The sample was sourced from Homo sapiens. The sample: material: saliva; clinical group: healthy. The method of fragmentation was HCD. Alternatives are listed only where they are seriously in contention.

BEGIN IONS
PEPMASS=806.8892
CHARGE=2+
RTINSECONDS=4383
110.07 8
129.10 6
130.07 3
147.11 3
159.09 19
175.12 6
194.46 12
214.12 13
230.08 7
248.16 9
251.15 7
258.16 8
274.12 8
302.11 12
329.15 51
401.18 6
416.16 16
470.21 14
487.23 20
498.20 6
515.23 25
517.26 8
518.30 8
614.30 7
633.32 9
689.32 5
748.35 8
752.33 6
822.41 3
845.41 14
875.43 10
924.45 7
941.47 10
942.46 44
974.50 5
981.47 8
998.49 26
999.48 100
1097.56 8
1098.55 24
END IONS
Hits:
1. VNDWVGPPN(deam)DNGVTK, very high, 98%
Modifications: deamidation on N9; Formula: C70H105N19O25; Monoisotopic mass: 1611.7529 Da; Intensity explained: 76%; Bonds covered: 11 of 14
Fragment assignments:
129.10,y1-H2O
147.11,y1
159.09,immonium W
214.12,b2
230.08,int. ND
248.16,y2
274.12,int. DW-CO
302.11,int. DW
329.15,b3
401.18,int. DWV
416.16,int. NDW
487.23,a4
498.20,b4-NH3
515.23,b4
518.30,y5
614.30,b5
633.32,y6
748.35,y7
845.41,y8
924.45,y9-H2O
942.46,y9
981.47,y10-H2O
999.48,y10
1098.55,y11